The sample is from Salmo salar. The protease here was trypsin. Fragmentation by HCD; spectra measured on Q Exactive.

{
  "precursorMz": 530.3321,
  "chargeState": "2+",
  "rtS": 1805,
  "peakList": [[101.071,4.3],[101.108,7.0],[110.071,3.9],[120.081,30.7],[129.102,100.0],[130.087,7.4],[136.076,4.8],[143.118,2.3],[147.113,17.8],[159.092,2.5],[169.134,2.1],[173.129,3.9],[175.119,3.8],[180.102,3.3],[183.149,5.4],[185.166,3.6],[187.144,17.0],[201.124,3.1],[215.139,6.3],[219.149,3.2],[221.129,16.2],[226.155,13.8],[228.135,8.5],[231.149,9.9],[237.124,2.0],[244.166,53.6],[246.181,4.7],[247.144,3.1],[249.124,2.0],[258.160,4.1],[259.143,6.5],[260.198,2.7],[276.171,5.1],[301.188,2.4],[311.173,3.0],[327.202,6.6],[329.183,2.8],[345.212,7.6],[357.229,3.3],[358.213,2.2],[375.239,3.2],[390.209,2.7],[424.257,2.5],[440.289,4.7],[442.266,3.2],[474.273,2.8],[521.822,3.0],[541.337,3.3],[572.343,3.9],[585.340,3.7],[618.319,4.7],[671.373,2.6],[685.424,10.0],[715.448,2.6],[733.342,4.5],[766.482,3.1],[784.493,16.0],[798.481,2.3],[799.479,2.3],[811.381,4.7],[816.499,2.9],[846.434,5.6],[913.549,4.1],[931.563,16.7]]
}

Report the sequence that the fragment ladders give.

Charge 2+ and m/z 530.3321 put the neutral mass of the precursor at 1058.650 Da.

With water plus a proton (19.018) as the starting point, the y ladder from the C-terminus reads:
y1 147.113: +128.095 = K
y2 244.166: +97.053 = P
y3 345.212: +101.046 = T
y5 572.343: +227.131 = a gap, perhaps A + R, or L/I + N, or Q + V
y6 685.424: +113.081 = L/I
y7 784.493: +99.069 = V
y8 931.563: +147.070 = F
Interval from the last y ion to the full peptide (MH+): 128.09 = K

b fragments, read from the N-terminus, starting with one proton (1.007):
b2 276.171: +275.164 = a gap, perhaps F + K
b3 375.239: +99.068 = V
b? 715.448: +340.209 = a stretch of undetermined residues
b? 816.499: +101.051 = T
b? 913.549: +97.050 = P
Taking water and the last b ion from MH+ leaves 128.10 = K

These steps get as far as KFVL<gap 227.131>TPK, leaving the gaps open. L stands for leucine or isoleucine, which have the same mass.

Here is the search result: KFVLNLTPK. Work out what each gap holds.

227.131: NL, 227.127 by calculation
The peptide's calculated mass is 1058.649 Da.

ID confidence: 99%
Peak annotations:
- y1, 147.113
- y2, 244.166
- y3, 345.212
- y5, 572.343
- y6, 685.424
- y7, 784.493
- y8, 931.563
- b2, 276.171
- b3, 375.239
- b6, 715.448
- b7, 816.499
- b8, 913.549
- y1-18, 129.102
- y1-17, 130.087
- y2-18, 226.155
- y3-18, 327.202
- y4-18, 440.289
- y7-18, 766.482
- b2-18, 258.160
- b2-17, 259.143
- b3-18, 357.229
- b3-17, 358.213
- b5-17, 585.340
- b7-18, 798.481
- b7-17, 799.479
- a1, 101.108
- p-17(2+), 521.822
- internal-LT-28, 187.144
- internal-LT, 215.139
- internal-FV-28, 219.149
- internal-LN, 228.135
- internal-FV, 247.144
- internal-NLT-18, 311.173
- internal-NLT, 329.183
- internal-LNLT, 442.266
- internal-FVLN, 474.273
- F immonium, 120.081